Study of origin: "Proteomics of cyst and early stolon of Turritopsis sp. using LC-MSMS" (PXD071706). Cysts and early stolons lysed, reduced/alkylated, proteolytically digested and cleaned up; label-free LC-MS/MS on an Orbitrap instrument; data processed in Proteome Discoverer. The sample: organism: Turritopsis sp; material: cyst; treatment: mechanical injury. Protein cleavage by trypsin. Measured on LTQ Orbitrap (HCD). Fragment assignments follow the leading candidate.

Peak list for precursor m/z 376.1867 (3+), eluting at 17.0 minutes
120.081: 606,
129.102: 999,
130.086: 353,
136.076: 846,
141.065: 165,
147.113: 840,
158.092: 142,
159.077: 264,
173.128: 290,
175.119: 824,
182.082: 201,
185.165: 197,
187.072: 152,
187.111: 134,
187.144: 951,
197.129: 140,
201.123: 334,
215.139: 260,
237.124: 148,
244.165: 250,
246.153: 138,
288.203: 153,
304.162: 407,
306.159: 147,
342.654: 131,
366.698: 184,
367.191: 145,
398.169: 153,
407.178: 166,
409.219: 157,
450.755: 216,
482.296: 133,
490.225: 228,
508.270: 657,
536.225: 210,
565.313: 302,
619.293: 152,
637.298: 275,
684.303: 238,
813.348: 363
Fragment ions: 158.092 y1-NH3 | 173.128 a2 | 175.119 y1 | 201.123 b2 | 304.162 y2 | 342.654 y6 2+ | 398.169 y7-H2O 2+ | 407.178 y7 2+ | 490.225 y4 | 684.303 y6 | 813.348 y7
Matches:
1) VTIEGHADER, high, 99%
Formula: C46H75N15O18
Monoisotopic mass: 1125.5415 Da
Order not fixed by the main ion series: V1-T2, G5-H6, A7-D8